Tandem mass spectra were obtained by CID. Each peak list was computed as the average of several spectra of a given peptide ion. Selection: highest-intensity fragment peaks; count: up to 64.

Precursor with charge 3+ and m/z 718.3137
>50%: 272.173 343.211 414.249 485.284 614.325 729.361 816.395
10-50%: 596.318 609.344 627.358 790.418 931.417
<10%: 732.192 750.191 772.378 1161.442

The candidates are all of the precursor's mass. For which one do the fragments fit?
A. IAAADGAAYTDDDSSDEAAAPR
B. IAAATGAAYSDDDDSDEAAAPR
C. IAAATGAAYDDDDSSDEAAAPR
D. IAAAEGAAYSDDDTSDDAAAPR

B.

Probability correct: 0.99
Peak labels: 272.173 y2, 343.211 y3, 414.249 y4, 485.284 b6, 596.318 y6-H2O, 609.344 b8-H2O, 614.325 y6, 627.358 b8, 729.361 y7, 790.418 b9, 816.395 y8, 931.417 y9, 1161.442 y11